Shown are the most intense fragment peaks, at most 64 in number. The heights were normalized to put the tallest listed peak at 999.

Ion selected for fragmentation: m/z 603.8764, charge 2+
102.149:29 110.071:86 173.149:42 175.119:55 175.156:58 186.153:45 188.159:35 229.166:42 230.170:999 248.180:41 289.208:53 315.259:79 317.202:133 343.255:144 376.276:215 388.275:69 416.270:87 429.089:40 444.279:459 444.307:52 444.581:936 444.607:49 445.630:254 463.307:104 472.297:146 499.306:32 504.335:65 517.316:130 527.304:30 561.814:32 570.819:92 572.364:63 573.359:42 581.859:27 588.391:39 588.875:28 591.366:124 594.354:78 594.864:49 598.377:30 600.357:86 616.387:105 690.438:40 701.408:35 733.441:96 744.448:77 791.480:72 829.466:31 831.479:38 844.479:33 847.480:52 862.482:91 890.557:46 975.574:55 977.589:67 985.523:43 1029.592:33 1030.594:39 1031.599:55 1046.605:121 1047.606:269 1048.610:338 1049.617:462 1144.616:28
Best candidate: [TMT6plex]-SVTVQSK[TMT6plex]
Confidence: 99%
Calculated mass: 1205.7385 Da; Error: -0.2 ppm; Explained intensity: 33%; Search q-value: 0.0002; Taxon: Rattus norvegicus; Residues whose order the peaks leave open: none
Ion assignments: 230.170 [tag ion], 289.208 [a1], 317.202 [b1], 376.276 [y1], 388.275 [a2], 416.270 [b2], 463.307 [y2], 499.306 [b3-H2O], 517.316 [b3], 573.359 [y3-H2O], 588.391 [a4], 591.366 [y3], 594.864 [p-H2O++], 598.377 [b4-H2O], 616.387 [b4], 690.438 [y4], 744.448 [b5], 791.480 [y5], 831.479 [b6], 890.557 [y6]

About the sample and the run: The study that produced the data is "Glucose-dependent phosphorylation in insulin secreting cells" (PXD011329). The sample under study is from Rattus norvegicus. Conditions of this sample: strain: INS-1E; material: cell lysate; medium: Krebs-Ringer bicarbonate HEPES buffer; multiplexed conditions: high glucose 16.7 mM and low glucose 2.5 mM at 5, 30 and 60 min. Digestion protease: trypsin. The peptides were measured on LTQ Orbitrap Elite.